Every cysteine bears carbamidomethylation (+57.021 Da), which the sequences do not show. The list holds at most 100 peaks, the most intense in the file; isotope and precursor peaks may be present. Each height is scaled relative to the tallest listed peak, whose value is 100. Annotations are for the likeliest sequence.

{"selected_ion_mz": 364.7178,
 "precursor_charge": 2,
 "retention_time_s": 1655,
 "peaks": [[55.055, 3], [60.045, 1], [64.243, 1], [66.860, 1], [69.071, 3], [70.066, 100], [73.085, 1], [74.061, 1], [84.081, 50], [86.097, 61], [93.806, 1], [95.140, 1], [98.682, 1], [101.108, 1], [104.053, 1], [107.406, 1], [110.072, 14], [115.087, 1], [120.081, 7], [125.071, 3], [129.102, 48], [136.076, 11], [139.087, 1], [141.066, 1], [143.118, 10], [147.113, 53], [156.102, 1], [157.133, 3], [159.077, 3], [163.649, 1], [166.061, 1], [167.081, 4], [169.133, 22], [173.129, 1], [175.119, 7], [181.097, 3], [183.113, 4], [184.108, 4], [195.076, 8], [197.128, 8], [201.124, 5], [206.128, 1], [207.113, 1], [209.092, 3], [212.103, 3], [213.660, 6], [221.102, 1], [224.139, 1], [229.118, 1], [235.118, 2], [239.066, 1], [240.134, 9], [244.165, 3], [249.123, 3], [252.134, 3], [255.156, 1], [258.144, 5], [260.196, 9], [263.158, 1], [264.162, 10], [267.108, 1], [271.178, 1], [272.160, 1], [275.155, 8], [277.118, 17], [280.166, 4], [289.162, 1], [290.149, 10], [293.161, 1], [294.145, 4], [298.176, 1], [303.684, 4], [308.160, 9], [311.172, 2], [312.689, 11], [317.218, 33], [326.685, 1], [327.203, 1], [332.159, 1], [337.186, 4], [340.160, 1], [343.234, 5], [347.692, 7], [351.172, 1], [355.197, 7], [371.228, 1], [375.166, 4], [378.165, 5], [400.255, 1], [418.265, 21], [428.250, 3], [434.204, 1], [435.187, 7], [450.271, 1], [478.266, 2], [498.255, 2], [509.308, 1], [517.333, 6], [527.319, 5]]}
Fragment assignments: y(1) +K 147.11, y(2) +I 260.20, y(3) +G 317.22, y(4) +T 418.27, y(5) +V 517.33, b(2) +NP 212.10, b(3) +V 311.17, y(1)-18 129.10, y(4)-18 400.26, y(4)-17(2+) 201.12, b(2)-17 195.08, b(3)-18 293.16, b(3)-17 294.15, a(2) 184.11, int TG-18 141.07, int TG 159.08, int PV-28 169.13, int PV 197.13, int VTG-18 240.13, int VTG 258.14, int TGI 272.16, int PVT-18 280.17, int PVT 298.18, int PVTG 355.20, int VTGI 371.23, imm P 70.07, imm T 74.06, imm K-17 84.08, imm L/I 86.10, imm K 101.11
Likeliest peptide: NPVTGIK
ID confidence: 95%
Molecular formula: C32H57N9O10 | Calculated mass: 727.4228 Da | Protein: Inosine-5'-monophosphate dehydrogenase 4 (IMD4, P50094) | Measured neutral mass: 727.421 Da | Order not fixed by the main ion series: N1-P2

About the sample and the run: Species of origin: Saccharomyces cerevisiae. Experimental condition: medium: YPD. Digestion protease: trypsin. Instrument of acquisition: Q Exactive HF.